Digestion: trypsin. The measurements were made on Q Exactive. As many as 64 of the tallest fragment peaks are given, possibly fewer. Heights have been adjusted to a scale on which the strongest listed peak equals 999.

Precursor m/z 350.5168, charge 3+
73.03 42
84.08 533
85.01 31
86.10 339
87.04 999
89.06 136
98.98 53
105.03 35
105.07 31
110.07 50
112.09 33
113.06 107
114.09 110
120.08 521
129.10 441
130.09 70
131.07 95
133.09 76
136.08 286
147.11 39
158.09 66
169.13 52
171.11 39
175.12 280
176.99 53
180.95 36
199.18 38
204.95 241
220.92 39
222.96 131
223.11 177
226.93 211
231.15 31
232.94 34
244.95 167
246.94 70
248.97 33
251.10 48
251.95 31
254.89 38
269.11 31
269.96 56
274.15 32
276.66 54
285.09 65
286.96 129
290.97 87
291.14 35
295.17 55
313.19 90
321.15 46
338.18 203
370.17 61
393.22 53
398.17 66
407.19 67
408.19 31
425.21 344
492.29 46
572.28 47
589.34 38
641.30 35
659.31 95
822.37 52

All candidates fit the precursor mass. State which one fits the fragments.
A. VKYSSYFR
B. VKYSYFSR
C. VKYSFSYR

Select C (VKYSFSYR). Count the b and y ions that match: 4 for A, 4 for B and 6 for C.

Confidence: high, 99%
Peaks accounted for:
84.08 K-NH3 immonium
120.08 F immonium
425.21 y3
136.08 Y immonium
175.12 y1
338.18 y2
659.31 y5
398.17 int YSF
158.09 y1-NH3
822.37 y6
572.28 y4
321.15 y2-NH3
641.30 y5-H2O
112.09 R-NH3 immonium
408.19 y3-NH3